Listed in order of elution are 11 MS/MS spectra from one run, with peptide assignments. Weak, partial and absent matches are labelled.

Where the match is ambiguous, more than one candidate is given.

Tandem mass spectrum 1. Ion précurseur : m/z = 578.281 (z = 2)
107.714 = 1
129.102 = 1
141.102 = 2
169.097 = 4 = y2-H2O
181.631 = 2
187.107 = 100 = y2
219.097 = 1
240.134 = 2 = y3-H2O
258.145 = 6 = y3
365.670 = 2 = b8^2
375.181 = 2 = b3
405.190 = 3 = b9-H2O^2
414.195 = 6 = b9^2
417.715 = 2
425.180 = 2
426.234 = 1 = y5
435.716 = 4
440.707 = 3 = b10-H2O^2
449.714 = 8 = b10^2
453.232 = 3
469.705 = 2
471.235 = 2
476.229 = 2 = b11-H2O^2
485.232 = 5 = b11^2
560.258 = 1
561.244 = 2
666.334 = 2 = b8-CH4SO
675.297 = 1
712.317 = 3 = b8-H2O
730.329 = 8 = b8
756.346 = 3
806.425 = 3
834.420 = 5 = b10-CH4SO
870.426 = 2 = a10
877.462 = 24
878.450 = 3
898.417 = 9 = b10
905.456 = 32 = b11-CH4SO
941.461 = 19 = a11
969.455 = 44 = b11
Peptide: AM(+15.99)RPGGGSPAAPA
Confidence in the match: strong
Next best: -

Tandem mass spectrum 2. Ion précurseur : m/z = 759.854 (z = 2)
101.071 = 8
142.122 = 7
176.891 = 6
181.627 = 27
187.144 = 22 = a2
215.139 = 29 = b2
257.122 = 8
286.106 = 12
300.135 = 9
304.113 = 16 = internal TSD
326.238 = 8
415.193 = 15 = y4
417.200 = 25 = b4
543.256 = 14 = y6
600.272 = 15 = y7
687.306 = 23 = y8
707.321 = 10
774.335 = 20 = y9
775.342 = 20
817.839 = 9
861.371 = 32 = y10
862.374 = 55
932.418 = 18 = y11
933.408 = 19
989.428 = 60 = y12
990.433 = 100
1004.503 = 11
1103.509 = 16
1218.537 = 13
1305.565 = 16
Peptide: LTSDLGASSSGGANN(-17.03)GK
Confidence in the match: very weak
Next best: LTSDLGASSSGGAN(-17.03)NGK [very weak]
Positional isomers that this scan does not fully resolve.

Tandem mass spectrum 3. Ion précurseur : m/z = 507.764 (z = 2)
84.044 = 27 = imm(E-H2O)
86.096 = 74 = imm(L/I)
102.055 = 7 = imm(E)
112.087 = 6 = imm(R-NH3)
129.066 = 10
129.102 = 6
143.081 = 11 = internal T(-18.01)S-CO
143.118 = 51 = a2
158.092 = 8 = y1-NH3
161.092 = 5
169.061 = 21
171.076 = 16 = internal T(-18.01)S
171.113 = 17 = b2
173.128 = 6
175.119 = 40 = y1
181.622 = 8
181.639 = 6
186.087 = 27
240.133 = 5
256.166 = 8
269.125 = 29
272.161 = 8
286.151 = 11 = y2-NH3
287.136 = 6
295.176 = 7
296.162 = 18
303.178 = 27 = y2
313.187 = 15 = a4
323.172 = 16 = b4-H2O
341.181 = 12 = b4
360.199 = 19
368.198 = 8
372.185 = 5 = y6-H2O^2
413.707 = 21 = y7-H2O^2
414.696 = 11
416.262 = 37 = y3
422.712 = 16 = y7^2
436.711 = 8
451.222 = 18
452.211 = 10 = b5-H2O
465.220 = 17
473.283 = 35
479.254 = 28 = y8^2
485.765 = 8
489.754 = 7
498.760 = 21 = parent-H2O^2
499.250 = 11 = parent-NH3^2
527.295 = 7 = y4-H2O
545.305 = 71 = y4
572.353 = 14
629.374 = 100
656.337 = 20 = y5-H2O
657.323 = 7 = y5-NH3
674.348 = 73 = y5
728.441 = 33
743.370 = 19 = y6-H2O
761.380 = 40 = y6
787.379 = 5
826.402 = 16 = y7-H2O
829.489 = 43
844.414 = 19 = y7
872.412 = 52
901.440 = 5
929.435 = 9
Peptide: GLT(-18.01)SEELQR
Confidence in the match: weak
Next best: GLTS(-18.01)EELQR [very weak]
Positional isomers that this scan does not fully resolve.

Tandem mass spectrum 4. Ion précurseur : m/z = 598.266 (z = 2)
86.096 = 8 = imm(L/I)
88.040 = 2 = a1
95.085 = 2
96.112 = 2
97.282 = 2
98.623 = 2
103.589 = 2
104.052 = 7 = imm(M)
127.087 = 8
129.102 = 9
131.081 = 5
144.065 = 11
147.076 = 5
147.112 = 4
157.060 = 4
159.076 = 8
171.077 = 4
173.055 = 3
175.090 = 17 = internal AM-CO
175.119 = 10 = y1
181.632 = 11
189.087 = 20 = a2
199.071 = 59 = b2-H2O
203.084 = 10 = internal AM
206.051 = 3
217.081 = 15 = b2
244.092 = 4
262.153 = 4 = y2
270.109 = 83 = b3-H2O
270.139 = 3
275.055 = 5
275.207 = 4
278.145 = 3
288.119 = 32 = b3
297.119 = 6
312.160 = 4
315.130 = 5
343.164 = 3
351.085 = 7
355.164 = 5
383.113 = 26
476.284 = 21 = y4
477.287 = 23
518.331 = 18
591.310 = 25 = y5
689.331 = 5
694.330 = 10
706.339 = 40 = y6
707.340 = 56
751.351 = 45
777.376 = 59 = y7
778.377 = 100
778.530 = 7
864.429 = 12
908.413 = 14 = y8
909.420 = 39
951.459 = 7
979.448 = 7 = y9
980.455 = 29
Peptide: DTAMAN(+0.98)DTLSR
Confidence in the match: very strong
Next best: -

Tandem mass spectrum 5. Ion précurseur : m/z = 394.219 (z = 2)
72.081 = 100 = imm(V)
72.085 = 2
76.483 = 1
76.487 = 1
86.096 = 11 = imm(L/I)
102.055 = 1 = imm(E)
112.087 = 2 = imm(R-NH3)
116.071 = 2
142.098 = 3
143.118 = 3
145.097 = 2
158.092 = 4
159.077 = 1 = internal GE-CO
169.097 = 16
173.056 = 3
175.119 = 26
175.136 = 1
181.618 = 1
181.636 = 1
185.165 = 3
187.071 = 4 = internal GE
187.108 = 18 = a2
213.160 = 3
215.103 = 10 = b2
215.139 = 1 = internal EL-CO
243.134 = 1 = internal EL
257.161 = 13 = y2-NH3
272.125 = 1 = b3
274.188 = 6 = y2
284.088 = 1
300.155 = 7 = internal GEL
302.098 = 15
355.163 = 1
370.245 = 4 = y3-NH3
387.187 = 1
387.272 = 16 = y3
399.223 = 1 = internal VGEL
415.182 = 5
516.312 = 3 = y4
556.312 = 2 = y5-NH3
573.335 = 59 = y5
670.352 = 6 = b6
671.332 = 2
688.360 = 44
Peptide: DVGELRV
Confidence in the match: strong
Next best: -

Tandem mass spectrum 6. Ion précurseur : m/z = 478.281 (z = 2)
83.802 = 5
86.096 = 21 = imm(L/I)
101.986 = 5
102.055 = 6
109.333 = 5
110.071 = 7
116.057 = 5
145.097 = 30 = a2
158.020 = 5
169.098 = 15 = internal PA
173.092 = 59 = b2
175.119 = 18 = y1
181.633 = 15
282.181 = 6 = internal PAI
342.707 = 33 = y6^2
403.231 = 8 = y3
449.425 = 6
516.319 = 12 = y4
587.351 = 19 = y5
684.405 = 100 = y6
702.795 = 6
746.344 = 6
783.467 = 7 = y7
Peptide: TAVPAILDR
Confidence in the match: very strong
Next best: -

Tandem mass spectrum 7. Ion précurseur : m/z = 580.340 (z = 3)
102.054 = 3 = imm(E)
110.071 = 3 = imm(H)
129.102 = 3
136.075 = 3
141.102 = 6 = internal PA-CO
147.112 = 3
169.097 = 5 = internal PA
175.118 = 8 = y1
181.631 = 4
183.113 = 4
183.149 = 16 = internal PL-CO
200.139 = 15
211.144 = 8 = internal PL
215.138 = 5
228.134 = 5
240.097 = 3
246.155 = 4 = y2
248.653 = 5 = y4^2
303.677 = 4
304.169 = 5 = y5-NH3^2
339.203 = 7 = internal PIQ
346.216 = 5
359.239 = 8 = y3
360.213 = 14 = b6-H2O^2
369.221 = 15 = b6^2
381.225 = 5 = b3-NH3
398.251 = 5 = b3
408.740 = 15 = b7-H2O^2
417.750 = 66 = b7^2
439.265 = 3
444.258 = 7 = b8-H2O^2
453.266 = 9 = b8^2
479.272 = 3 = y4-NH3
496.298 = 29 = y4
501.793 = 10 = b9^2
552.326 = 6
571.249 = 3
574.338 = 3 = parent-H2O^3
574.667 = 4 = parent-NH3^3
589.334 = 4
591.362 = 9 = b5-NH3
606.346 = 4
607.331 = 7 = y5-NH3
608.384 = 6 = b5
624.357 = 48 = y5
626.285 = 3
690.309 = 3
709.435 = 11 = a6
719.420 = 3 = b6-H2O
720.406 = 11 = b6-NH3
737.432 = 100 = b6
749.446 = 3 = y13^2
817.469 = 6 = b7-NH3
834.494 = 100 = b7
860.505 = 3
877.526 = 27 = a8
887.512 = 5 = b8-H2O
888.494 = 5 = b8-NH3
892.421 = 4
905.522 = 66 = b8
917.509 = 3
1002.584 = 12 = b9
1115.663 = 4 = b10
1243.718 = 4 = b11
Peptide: QLRPLEPAPIQHLAR
Confidence in the match: very strong
Next best: -

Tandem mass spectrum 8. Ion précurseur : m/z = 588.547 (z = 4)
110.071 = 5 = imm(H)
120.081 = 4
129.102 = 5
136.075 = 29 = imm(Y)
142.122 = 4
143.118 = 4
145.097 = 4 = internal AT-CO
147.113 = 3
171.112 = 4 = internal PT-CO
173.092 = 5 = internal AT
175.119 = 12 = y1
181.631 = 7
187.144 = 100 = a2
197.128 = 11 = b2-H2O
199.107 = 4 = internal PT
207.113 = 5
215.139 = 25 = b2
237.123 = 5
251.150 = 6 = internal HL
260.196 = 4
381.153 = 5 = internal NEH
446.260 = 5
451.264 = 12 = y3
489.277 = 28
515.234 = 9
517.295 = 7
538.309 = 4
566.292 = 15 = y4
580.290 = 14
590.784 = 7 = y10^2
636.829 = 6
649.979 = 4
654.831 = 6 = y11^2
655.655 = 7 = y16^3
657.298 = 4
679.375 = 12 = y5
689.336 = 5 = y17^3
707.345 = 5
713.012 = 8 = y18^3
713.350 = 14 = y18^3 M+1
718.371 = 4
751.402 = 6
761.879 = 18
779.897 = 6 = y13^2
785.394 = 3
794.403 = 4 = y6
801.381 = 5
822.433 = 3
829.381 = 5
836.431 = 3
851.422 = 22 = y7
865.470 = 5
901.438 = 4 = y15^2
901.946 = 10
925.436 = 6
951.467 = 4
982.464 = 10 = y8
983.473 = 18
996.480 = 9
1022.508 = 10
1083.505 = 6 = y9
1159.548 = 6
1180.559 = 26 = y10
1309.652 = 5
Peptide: TIATYNEHLKPTMGDIDLYR
Confidence in the match: very strong
Next best: -

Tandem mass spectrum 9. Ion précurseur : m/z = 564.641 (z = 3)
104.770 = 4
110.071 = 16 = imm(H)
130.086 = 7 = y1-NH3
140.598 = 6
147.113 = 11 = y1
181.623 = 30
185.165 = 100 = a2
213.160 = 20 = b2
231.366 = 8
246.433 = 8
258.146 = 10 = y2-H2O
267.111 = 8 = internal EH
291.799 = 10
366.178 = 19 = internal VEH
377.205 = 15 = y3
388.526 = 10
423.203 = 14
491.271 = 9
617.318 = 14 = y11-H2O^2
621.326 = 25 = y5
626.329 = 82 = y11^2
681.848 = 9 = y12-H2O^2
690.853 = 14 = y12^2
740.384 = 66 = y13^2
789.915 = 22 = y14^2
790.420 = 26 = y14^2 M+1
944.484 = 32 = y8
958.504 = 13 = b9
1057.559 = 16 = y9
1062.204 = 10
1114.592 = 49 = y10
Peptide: LVVEHGLGH(+15.99)LPFTEK
Confidence in the match: moderate
Next best: -

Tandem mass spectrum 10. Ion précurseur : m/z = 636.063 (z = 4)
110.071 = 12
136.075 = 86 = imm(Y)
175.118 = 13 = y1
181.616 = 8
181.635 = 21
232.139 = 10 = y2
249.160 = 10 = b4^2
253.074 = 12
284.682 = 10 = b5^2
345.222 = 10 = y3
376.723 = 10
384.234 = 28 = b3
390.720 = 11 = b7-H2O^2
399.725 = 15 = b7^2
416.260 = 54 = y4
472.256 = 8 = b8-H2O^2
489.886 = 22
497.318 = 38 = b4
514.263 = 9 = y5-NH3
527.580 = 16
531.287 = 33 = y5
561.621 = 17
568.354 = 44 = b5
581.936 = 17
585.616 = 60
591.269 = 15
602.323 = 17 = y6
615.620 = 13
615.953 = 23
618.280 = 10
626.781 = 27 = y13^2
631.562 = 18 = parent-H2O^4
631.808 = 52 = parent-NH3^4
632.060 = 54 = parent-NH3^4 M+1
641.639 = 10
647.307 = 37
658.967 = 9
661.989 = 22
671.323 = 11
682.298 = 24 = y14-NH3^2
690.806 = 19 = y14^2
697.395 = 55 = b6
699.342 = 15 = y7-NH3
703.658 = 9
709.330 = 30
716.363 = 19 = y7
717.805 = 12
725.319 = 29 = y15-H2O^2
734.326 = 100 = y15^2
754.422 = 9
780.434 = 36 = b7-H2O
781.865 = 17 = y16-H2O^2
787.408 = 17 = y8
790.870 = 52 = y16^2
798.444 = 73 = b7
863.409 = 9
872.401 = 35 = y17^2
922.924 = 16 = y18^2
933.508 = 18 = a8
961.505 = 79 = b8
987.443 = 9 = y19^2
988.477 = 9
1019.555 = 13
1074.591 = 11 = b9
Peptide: RVQLAETYLSQAALGDANADAIGR with a calcium ion in place of two protons (+37.947 Da) (unlocalised)
Confidence in the match: strong
Next best: -

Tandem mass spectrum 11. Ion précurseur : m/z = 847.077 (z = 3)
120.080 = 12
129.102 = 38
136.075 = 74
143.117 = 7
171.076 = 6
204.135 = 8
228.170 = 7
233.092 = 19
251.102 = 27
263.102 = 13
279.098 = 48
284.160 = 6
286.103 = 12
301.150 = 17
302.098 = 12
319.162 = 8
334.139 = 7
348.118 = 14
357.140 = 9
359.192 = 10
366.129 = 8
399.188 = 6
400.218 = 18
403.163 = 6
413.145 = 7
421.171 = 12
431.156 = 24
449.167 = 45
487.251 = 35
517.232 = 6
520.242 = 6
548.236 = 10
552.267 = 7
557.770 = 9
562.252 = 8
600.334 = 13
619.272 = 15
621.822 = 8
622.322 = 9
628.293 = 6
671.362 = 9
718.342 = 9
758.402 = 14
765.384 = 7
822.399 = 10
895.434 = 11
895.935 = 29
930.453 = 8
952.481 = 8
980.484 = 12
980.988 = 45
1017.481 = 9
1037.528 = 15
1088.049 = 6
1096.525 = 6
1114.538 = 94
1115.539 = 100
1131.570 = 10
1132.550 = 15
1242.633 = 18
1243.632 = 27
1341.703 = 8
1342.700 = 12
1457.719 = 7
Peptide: none found

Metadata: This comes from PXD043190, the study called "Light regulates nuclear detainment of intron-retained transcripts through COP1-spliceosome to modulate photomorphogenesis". The biological source of the sample is Arabidopsis thaliana. Sample details: genotype: DCS3 overexpression (HA tag); treatment: immunoprecipitation bait DCS3 (HA tag). The proteins had been digested by trypsin. Data were collected with HCD fragmentation on Orbitrap Fusion.